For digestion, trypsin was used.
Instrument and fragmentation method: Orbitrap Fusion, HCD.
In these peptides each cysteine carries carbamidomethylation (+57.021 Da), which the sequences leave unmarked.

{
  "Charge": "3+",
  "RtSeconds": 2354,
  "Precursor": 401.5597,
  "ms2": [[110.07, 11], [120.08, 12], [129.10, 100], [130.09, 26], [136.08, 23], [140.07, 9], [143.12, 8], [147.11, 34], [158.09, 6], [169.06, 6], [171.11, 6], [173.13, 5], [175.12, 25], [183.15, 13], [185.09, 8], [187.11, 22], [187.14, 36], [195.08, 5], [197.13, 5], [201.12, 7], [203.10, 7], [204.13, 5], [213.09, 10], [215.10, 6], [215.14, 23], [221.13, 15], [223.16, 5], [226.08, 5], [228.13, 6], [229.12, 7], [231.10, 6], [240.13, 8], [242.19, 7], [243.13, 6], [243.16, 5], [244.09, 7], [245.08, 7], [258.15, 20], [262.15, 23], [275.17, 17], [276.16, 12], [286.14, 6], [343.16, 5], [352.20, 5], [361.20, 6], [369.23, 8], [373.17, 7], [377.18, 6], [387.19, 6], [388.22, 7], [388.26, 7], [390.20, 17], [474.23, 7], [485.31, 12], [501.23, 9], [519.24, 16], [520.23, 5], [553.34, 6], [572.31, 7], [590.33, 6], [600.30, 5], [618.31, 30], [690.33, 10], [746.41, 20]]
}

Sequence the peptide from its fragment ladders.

Precursor m/z 401.5597 at 3+ works out to 1201.657 Da neutral mass.

y ladder, read from the C-terminal end, beginning with water plus a proton (19.018):
y1 147.11: +128.09 = K
y2 276.16: +129.05 = E
y3 390.20: +114.04 = N
y4 519.24: +129.04 = E
y5 618.31: +99.07 = V
y6 746.41: +128.10 = K
MH+ - last y ion: 456.25 = a stretch of undetermined residues

Sequence with mass gaps: [456.25]KVENEK.

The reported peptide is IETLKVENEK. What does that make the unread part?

456.25 = IETL (calculated 456.258)
Peptide mass: 1201.655 Da (calculated).

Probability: 0.99
Annotated peaks:
| m/z | ion |
|---|---|
| 147.11 | y1 |
| 276.16 | y2 |
| 390.20 | y3 |
| 519.24 | y4 |
| 618.31 | y5 |
| 746.41 | y6 |
| 243.13 | b2 |
| 129.10 | y1-H2O |
| 130.09 | y1-NH3 |
| 258.15 | y2-H2O |
| 373.17 | y3-NH3 |
| 501.23 | y4-H2O |
| 600.30 | y5-H2O |
| 215.14 | a2 |
| 343.16 | internal-VEN |